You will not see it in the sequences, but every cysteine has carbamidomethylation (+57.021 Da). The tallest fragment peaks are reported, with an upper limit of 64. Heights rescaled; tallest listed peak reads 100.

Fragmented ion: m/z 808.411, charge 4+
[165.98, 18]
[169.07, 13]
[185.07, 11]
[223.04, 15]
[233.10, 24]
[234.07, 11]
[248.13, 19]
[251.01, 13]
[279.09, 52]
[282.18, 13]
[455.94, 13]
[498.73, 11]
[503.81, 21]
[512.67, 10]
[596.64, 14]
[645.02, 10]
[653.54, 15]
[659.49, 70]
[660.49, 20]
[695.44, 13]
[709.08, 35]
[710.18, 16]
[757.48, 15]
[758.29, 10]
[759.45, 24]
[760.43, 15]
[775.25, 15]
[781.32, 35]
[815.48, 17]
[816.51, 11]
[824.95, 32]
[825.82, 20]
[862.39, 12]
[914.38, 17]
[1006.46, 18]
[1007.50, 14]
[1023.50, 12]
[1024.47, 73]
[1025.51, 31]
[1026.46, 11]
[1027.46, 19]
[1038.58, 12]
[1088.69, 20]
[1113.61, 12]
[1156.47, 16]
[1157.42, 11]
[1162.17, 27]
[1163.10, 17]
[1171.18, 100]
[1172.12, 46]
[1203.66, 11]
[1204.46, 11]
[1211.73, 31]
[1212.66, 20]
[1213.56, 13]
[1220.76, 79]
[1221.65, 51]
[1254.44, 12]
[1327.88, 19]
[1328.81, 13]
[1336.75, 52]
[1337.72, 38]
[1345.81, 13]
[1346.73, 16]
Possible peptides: unassigned
Measured neutral mass: 3229.615 Da

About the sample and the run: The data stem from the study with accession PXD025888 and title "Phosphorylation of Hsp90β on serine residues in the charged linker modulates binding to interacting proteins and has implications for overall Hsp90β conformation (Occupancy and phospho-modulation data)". The origin of the sample is Homo sapiens. The spectra were recorded on Orbitrap Fusion. Fragments were measured at unit resolution, so match them within 0.5 m/z.